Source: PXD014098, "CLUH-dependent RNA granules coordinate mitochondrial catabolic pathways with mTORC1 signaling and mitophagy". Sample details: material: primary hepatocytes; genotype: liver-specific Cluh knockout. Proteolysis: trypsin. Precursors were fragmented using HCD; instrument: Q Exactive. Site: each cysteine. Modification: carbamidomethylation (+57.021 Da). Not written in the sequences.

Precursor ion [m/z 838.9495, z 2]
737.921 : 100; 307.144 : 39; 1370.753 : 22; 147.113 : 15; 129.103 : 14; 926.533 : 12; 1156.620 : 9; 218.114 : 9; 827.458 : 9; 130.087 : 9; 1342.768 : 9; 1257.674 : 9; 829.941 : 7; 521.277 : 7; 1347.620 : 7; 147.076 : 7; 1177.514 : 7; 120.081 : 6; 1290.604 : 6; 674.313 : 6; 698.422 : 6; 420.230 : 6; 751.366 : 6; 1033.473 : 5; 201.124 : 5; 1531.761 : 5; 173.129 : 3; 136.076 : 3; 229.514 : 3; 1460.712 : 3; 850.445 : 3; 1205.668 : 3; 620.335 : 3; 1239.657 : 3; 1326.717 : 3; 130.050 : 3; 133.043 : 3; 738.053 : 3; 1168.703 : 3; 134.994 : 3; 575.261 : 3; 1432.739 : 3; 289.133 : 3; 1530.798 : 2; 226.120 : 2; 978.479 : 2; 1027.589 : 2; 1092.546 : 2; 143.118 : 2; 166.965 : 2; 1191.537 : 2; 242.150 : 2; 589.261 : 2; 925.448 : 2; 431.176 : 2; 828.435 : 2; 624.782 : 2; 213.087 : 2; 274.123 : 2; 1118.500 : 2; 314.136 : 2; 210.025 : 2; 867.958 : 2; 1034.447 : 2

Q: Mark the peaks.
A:
y(1): 147.113
y(2): 307.144
y(3): 420.230
y(4): 521.277
y(6): 751.366
y(7): 850.445
y(9): 1092.546
y(10): 1205.668
y(12) 2+: 737.921
b(6): 698.422
b(7): 827.458
b(8): 926.533
b(9): 1027.589
b(10): 1156.620
b(11): 1257.674
b(12): 1370.753
b(13): 1530.798
y(1)-H2O: 129.103
y(1)-NH3: 130.087
y(2)-H2O: 289.133
b(11)-H2O: 1239.657
b(11)-H2O 2+: 620.335
a(12): 1342.768
precursor-H2O 2+: 829.941
internal VT-CO: 173.129
internal VT: 201.124
internal IC: 274.123
imm. C(cam): 133.043

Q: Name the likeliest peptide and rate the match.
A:
- SDLRLIEVTETICK (99%)

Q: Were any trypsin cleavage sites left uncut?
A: The count is 1, after R4.